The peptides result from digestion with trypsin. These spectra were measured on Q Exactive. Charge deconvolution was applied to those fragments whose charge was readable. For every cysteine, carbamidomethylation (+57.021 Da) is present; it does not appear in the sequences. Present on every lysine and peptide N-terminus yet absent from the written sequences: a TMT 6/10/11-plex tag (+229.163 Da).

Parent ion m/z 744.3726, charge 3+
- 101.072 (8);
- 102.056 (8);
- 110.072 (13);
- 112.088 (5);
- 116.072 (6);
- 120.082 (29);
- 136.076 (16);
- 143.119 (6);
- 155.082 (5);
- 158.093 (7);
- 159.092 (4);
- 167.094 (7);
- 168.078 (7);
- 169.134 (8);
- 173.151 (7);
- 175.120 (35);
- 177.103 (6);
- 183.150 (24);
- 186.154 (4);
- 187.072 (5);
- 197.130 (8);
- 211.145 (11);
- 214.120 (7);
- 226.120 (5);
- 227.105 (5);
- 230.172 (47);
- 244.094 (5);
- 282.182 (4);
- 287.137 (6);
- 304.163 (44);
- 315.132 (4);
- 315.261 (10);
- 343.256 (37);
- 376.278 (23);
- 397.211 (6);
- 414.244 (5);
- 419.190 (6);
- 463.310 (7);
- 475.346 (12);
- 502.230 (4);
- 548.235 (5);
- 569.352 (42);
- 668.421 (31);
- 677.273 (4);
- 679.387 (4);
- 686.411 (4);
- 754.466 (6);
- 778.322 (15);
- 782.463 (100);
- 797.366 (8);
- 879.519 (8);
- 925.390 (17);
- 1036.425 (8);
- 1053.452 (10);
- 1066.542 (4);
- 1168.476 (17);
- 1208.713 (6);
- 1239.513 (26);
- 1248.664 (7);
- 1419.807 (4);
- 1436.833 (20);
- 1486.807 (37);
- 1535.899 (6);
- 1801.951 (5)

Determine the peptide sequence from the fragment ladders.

Converting the precursor at m/z 744.3726 (3+) to neutral mass gives 2230.096 Da.

y fragments, read from the C-terminus, starting with one water and one proton (19.018):
y1 175.120: +156.102 = R
y2 304.163: +129.043 = E
y3 419.190: +115.027 = D
y4 548.235: +129.045 = E
y5 677.273: +129.038 = E
y6 778.322: +101.049 = T
y7 925.390: +147.068 = F
y8 1053.452: +128.062 = Q
y9 1168.476: +115.024 = D
y10 1239.513: +71.037 = A
From the last y ion up to MH+: 991.59 = an unresolved gap

From the N-terminus, the b series, with one proton (1.007) as its origin:
b1 343.256: +342.249 = L/I with the terminal +229.16
b3 569.352: +226.096 = a gap that may be E + P (this step gives no order)
b4 668.421: +99.069 = V
b5 782.463: +114.042 = N
b6 879.519: +97.056 = P

From b 879.519, y 1239.513 and the neutral mass: 113.08 = L/I

These singly charged ions give only part of the sequence: L[gap 226.096]VNPLADQFTEEDER. L stands for leucine or isoleucine, which have the same mass.

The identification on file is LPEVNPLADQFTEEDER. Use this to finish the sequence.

Gap 226.096 -> PE (226.095)
Total: 2230.096 Da calculated, 2230.096 Da from the precursor.

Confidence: firm
Matched peaks:
175.120  y1
304.163  y2
419.190  y3
548.235  y4
677.273  y5
778.322  y6
925.390  y7
1053.452  y8
1168.476  y9
1239.513  y10
343.256  b1
569.352  b3
668.421  b4
782.463  b5
879.519  b6
158.093  y1-NH3
287.137  y2-NH3
1036.425  y8-NH3
315.261  a1
754.466  a5
183.150  PL-CO internal
187.072  AD internal
211.145  PL internal
214.120  VN internal
227.105  PE internal
244.094  DQ internal
282.182  PLA internal
315.132  ADQ internal
397.211  PLAD internal
101.072  Imm-Q
102.056  Imm-E
112.088  Imm-R-NH3
120.082  Imm-F
230.172  intact tag